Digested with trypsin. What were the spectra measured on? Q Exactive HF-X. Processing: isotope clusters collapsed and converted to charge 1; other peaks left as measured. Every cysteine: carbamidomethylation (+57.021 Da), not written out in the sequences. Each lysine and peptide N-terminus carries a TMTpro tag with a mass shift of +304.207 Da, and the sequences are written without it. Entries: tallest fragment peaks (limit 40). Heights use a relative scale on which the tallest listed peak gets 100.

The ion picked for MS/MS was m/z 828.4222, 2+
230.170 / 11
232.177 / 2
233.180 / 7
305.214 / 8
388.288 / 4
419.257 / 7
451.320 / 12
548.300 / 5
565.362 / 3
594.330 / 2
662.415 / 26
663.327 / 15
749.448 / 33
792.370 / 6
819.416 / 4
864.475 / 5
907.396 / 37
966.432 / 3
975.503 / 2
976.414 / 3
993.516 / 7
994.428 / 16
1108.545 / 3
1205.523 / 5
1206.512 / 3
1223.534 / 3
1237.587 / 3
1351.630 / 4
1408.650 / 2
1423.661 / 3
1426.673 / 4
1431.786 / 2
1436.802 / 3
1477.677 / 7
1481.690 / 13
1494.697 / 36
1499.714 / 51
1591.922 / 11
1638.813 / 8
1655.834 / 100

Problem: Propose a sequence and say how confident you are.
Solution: NEDEDSPNK
Conf.: firm, 99%
Other contenders: none in contention

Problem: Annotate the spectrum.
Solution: {"1655.834": "p", "907.396": "b5", "749.448": "y4", "662.415": "y3", "994.428": "b6", "663.327": "b3", "451.320": "y1", "305.214": "cleaved tag", "993.516": "y6", "419.257": "b1", "792.370": "b4", "548.300": "b2", "864.475": "y5", "1205.523": "b8", "819.416": "p-H2O++", "1108.545": "y7", "565.362": "y2", "1237.587": "y8", "976.414": "b6-H2O", "966.432": "a6", "975.503": "y6-H2O"}

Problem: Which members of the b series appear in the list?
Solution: b1, b2, b3, b4, b5, b6 and b8.

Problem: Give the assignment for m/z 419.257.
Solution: m/z 419.257 corresponds to b1, i.e. the first residue (N), charge 1+.

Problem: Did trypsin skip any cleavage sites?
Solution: Missed cleavages: none.